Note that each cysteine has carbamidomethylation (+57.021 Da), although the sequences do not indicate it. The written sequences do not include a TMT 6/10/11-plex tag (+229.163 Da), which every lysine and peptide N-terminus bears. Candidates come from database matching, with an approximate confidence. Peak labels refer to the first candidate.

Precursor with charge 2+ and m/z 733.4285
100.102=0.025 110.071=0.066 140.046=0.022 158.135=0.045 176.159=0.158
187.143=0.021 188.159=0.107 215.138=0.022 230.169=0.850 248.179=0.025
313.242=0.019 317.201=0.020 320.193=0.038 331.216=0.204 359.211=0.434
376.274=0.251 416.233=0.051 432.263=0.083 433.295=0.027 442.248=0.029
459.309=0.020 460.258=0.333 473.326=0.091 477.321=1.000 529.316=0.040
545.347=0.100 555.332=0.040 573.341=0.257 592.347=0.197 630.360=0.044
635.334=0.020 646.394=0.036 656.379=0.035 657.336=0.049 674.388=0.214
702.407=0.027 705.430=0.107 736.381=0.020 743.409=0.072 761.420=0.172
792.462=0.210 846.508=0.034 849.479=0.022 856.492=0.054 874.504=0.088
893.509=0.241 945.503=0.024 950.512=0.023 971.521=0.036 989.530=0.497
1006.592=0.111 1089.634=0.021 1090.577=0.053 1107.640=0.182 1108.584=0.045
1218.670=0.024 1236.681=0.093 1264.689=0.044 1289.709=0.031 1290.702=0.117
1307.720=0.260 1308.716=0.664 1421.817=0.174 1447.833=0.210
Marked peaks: 187.143 (int. TL-CO); 215.138 (int. TL); 230.169 (tag ion); 331.216 (a1); 359.211 (b1); 376.274 (y1); 432.263 (a2); 442.248 (b2-H2O); 459.309 (y2-H2O); 460.258 (b2); 477.321 (y2); 545.347 (a3); 555.332 (b3-H2O); 573.341 (b3); 592.347 (y3); 646.394 (a4); 656.379 (b4-H2O); 674.388 (b4); 705.430 (y4); 743.409 (b5-H2O); 761.420 (b5); 792.462 (y5); 846.508 (a6); 856.492 (b6-H2O); 874.504 (b6); 893.509 (y6); 971.521 (b7-H2O); 989.530 (b7); 1006.592 (y7); 1089.634 (y8-H2O); 1090.577 (b8); 1107.640 (y8)
Candidate sequences:
- ETLTSLDTK (99%)
Modified residues: only the fixed ones
Calculated monoisotopic mass: 1464.8441 Da
Error: -1.1 ppm
Bond coverage: 8 of 8
From protein: Nck-associated protein 1 homolog (napA, A7RU46)
Location: 670-678
Order taken from the database: none

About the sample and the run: The sample was sourced from Nematostella vectensis. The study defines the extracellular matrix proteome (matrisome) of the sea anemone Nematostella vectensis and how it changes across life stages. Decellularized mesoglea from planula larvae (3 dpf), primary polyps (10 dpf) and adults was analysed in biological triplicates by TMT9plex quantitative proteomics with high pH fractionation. Digestion protease: trypsin. For these measurements the instrument was Q Exactive.